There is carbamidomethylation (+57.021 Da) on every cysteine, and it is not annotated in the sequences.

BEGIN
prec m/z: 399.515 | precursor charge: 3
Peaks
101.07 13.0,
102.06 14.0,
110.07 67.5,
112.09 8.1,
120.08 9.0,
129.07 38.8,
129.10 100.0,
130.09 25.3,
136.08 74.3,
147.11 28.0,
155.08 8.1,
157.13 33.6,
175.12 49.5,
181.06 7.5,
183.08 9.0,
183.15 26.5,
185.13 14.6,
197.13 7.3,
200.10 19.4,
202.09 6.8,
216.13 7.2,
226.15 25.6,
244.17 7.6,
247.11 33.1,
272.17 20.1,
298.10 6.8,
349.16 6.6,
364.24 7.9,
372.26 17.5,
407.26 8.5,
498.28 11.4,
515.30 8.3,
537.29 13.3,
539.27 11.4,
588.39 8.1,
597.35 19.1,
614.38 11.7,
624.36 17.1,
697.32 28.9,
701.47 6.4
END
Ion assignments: y1 = 175.12 | y2 = 272.17 | y4 = 537.29 | y5 = 697.32 | y5++ = 349.16 | a1 = 102.06 | immonium Q = 101.07 | immonium H = 110.07 | immonium R-NH3 = 112.09
Best hit: ECPICHQPR
Posterior probability: 0.98
Close rivals: none
PTMs: only the fixed ones
Elemental formula: C48H77N17O15S2
Calculated mass: 1195.5226 Da
Backbone bonds with an ion: 4 of 8
Source protein: Phosphatidylserine decarboxylase proenzyme 2 (PSD2, Q1K8E2)
Neutral mass: 1195.523 Da
Residues the ladder does not order: E1-I4, H6-Q7

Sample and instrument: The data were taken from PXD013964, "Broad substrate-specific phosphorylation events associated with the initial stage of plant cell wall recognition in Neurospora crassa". The material is from Neurospora crassa. The peptides come from proteins digested with trypsin. The instrument in this experiment was Q Exactive.